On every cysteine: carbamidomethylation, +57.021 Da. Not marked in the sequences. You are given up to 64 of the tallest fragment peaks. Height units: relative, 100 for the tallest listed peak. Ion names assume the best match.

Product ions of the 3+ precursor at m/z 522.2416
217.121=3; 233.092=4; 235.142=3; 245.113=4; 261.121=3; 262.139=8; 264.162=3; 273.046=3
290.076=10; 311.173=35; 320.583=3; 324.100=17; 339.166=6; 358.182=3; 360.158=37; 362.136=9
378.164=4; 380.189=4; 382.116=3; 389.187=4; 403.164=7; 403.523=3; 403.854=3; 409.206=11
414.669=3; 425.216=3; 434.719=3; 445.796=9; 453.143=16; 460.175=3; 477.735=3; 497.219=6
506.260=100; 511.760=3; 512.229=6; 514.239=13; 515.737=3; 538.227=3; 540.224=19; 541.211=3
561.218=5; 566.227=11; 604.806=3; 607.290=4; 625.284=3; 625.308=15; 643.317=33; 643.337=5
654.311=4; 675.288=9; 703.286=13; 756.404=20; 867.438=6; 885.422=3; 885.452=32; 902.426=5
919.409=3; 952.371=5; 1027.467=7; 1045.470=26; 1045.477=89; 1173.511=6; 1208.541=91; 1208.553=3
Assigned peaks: 245.113 = y2-NH3 | 262.139 = y2 | 324.100 = int YC | 339.166 = b4-H2O | 360.158 = int PFD | 403.164 = int CEI | 409.206 = y3 | 434.719 = y7-NH3^2+ | 453.143 = int YCE | 506.260 = y4 | 514.239 = y8-H2O^2+ | 540.224 = int CEIH | 566.227 = int YCEI | 625.308 = y5-H2O | 643.317 = y5 | 654.311 = y10^2+ | 756.404 = y6 | 867.438 = y7-H2O | 885.452 = y7 | 1027.467 = y8-H2O | 1045.477 = y8 | 1208.541 = y9
Top candidate: EAGVYCEIHPFDK
Certainty: 99%
Modifications: only the fixed ones
Mass error: +0.1 ppm
Backbone bonds with an ion: 9 of 12
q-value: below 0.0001
Protein: GMP synthase [glutamine-hydrolyzing] (guaA, B8GVI7)
Species: Caulobacter vibrioides
Residues the ladder does not order: E1-G3, D12-K13

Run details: Species sampled: Caulobacter vibrioides NA1000. Sample conditions: strain: NA1000; material: whole cells. The digest was prepared with trypsin. Acquisition instrument: timsTOF Pro.